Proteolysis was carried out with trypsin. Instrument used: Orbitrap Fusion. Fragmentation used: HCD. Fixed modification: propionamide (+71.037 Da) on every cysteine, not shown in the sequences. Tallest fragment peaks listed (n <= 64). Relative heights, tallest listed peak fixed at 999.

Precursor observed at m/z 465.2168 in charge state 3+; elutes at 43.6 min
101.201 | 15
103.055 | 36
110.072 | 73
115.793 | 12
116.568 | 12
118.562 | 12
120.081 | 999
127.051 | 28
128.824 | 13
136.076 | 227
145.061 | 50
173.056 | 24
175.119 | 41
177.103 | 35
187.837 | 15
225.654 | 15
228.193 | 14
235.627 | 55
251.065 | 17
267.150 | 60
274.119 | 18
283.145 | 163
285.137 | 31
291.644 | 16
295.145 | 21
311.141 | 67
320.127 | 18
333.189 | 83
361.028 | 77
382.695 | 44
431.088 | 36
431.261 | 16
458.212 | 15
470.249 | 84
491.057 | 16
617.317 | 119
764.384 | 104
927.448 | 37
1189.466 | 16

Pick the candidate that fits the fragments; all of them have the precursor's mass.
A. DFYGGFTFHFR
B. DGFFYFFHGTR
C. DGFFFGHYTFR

B
Matching the b and y ions to the spectrum gives 1 for A, 10 for B and 4 for C.

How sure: 99%
Assigned peaks: y1 175.119, y3 333.189, y4 470.249, y4++ 235.627, y5 617.317, y6 764.384, y6++ 382.695, y7 927.448, b2 173.056, b3 320.127, a2 145.061, internal FF-CO 267.150, internal FY-CO 283.145, internal FH 285.137, internal FF 295.145, internal FY 311.141, internal FFY 458.212, imm H 110.072, imm F 120.081, imm Y 136.076